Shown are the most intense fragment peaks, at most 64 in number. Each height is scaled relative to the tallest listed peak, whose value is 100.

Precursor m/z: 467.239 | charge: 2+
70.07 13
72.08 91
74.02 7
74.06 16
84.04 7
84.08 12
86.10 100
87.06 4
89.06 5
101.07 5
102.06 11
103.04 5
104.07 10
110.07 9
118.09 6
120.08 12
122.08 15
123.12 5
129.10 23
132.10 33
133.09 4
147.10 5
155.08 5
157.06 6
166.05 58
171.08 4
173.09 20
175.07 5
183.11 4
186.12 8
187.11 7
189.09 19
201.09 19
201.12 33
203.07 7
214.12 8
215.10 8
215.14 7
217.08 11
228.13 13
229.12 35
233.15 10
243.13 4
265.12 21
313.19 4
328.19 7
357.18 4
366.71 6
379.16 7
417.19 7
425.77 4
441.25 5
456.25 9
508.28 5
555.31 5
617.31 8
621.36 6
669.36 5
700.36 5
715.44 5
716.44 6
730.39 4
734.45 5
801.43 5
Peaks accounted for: 166.05 -> y1 +M(ox); 265.12 -> y2 +V; 379.16 -> y3 +N; 229.12 -> b2 +VE; 328.19 -> b3 +V; 456.25 -> b4 +Q; 555.31 -> b5 +V; 669.36 -> b6 +N; 201.12 -> a2; 313.19 -> internal-VNV; 357.18 -> internal-EVQ; 441.25 -> internal-VQVN; 72.08 -> imm. V; 84.04 -> imm. E-H2O; 87.06 -> imm. N; 101.07 -> imm. Q; 102.06 -> imm. E
Peptide call: VEVQVNVM(ox), 90% / LDNLVNVM(ox), 5%
Calculated monoisotopic mass: 932.4637 Da
Cleavages seen: 6 of 7
Protein: Cytosolic acyl coenzyme A thioester hydrolase (ACOT7, O00154)
Location: 136-143
Taxon: Homo sapiens
Measured neutral mass: 932.463 Da

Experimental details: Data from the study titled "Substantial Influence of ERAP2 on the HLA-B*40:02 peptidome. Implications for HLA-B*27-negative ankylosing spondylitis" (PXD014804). In terms of species, the sample is from Homo sapiens. HLA class I peptides immunopurified from 1x10^9 cells with W6/32 antibody, eluted with 1% TFA, 5 kDa filtered; Reprosil C18-Aqua capillary column, 180 min 7-40% acetonitrile gradient, Q Exactive Plus data-dependent MS/MS. Conditions of this sample: strain: HMy2.C1R transfected with HLA-B*40:02; material: B lymphoblastoid cells; extract: HLA class I-bound peptides (W6/32 immunoaffinity, acid elution). The experiment did not involve protease digestion of the sample. Fragmentation was done with HCD.